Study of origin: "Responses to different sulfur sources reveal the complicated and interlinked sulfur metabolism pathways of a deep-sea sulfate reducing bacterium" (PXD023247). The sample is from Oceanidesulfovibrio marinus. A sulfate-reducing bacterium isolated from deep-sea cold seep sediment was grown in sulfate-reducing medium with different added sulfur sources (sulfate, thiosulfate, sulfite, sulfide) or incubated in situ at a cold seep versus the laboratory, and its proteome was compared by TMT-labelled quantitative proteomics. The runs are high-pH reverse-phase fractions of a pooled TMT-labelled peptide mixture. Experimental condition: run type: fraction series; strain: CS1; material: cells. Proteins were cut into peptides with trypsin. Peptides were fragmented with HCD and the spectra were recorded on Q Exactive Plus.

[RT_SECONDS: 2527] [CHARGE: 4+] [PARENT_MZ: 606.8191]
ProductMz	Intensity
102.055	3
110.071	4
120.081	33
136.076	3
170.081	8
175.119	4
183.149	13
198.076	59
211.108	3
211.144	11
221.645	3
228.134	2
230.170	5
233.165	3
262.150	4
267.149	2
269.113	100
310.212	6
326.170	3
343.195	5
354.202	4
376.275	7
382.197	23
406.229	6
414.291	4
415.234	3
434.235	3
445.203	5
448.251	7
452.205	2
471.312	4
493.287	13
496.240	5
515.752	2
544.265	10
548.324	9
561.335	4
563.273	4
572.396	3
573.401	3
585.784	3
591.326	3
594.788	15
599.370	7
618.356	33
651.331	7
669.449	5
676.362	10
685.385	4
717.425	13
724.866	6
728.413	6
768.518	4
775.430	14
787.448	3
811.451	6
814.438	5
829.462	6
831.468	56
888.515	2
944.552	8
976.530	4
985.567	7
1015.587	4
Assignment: (tmt)-ALGQETFFLTGTDEHGDK(tmt) (confident)
Molecular formula: C102[13C]8H168N24[15N]2O35; Calculated monoisotopic mass: 2423.2374 Da; Precursor error: +4.1 ppm; Backbone bonds with an ion: 13 of 17; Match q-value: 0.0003; Protein: Methionine--tRNA ligase (metG, A0ABX6NAD1); Species: Oceanidesulfovibrio marinus; Order not shown by the fragments: A1-L2, T12-E14, G16-D17
Peak annotations: E immonium 102.055; H immonium 110.071; F immonium 120.081; whole tag 230.170; y4++ 343.195; y1 376.275; b2 414.291; b3 471.312; y7++ 515.752; y8++ 544.265; y3 548.324; y9-H2O++ 585.784; y9++ 594.788; b4 599.370; y10++ 651.331; y4 685.385; y11++ 724.866; b5 728.413; b6-H2O 811.451; b6 829.462; b7 976.530